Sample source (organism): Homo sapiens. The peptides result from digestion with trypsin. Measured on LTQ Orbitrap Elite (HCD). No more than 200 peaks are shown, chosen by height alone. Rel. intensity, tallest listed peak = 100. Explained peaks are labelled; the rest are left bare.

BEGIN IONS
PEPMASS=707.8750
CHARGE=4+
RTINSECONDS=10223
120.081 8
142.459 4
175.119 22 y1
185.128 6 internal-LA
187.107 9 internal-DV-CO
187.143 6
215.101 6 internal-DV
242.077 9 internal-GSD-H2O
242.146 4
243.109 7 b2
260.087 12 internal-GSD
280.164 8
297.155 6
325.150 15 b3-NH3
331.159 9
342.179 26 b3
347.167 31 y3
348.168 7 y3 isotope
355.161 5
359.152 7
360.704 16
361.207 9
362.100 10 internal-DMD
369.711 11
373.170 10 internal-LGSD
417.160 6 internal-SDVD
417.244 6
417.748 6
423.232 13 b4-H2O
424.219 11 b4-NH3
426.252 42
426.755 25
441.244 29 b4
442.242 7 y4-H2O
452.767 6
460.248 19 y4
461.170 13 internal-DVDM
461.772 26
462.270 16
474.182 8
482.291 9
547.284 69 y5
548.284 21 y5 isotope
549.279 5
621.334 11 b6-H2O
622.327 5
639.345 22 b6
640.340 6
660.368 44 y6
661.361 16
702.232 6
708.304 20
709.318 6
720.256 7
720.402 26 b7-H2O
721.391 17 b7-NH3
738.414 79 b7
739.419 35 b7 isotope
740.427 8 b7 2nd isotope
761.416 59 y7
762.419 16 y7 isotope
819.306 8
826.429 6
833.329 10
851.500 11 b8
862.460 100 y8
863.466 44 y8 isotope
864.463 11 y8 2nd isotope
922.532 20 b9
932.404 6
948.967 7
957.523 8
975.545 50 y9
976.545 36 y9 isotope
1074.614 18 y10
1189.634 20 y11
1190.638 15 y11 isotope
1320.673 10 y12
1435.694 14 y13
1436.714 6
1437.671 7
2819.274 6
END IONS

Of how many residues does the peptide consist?
Length: 27 residues.

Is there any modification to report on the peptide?
No modification to report.

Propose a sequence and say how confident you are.
QNVVPTVLALGSDVDMDVLTTLSLGDR [high]

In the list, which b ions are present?
b2, b3, b4, b6, b7, b8 and b9.